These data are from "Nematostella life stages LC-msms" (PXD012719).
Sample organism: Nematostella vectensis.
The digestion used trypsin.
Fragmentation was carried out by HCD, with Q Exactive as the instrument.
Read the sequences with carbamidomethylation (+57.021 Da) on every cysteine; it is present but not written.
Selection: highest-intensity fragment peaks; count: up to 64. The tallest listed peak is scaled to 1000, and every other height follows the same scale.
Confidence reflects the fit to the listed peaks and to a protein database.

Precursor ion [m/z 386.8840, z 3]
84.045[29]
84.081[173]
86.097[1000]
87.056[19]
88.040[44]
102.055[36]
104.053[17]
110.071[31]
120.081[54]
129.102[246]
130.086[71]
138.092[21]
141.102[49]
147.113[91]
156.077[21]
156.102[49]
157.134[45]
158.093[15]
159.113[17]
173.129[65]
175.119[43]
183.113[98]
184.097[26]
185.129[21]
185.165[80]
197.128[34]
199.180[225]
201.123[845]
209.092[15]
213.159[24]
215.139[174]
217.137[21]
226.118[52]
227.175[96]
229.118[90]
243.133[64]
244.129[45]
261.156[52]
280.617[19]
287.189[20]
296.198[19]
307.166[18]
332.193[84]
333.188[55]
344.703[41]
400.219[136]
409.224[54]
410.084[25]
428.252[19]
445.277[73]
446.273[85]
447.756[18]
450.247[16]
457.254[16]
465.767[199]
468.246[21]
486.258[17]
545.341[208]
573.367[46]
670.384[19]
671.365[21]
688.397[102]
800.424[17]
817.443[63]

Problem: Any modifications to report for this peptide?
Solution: No, there is none to report.

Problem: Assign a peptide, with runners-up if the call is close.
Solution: DLLEDKLANK, 99%

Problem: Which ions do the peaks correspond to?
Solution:
84.045 imm. E-H2O
84.081 imm. K-NH3
86.097 imm. L/I
87.056 imm. N
88.040 a1
102.055 imm. E
129.102 y1-H2O
130.086 y1-NH3
147.113 y1
157.134 LA-CO internal
185.129 LA internal
199.180 LL-CO internal
201.123 a2
215.139 LE-CO internal
227.175 LL internal
229.118 b2
243.133 LE internal
244.129 y2-NH3
261.156 y2
287.189 y5++
332.193 y3
344.703 y6++
400.219 y7-H2O++
409.224 y7++
428.252 y4-NH3
445.277 y4
457.254 y8-NH3++
465.767 y8++
486.258 LEDK internal
573.367 y5
670.384 y6-H2O
671.365 y6-NH3
688.397 y6
817.443 y7

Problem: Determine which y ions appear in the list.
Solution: y1, y2, y3, y4, y5, y6, y7 and y8.

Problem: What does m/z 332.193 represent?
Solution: m/z 332.193: y3, the last 3 residues (ANK), charge 1+.